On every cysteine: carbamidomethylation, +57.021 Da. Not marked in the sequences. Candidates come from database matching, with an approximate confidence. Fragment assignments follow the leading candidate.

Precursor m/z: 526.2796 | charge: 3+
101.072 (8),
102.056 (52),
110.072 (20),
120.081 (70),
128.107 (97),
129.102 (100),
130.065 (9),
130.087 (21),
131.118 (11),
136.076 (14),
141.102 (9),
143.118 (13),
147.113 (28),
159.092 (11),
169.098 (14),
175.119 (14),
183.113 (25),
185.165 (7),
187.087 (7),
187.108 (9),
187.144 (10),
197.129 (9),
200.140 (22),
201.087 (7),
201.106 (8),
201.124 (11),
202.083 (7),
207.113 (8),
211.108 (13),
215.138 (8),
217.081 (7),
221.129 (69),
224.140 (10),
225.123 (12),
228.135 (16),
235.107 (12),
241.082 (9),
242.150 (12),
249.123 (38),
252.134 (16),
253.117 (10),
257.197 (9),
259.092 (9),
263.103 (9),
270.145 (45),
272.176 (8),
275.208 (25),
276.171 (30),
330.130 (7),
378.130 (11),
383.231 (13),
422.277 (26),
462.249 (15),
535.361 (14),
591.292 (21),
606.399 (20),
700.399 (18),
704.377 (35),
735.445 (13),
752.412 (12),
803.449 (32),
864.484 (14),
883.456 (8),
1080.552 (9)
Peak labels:
147.113: y_1
275.208: y_2
422.277: y_3
535.361: y_4
606.399: y_5
735.445: y_6
864.484: y_7
1080.552: y_9
270.145: b_2
383.231: b_3
129.102: y_1-H2O
130.087: y_1-NH3
257.197: y_2-H2O
252.134: b_2-H2O
253.117: b_2-NH3
128.107: a_1
242.150: a_2
330.130: EEA internal
102.056: imm E
120.081: imm F
Assignment: [Acetyl]-INLNSEEEALFKK
Est. probability: 99%
Mods: acetylation on the N-terminus; Theoretical neutral mass: 1575.8144 Da; Protein match: L-lactate dehydrogenase C chain (LDHC, P07864); Organism: Homo sapiens

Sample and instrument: Species sampled: Homo sapiens. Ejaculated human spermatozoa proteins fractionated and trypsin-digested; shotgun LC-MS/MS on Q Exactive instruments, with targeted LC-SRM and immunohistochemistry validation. The sample: material: ejaculated spermatozoa. Protease used: trypsin. Tandem mass spectra were obtained by HCD.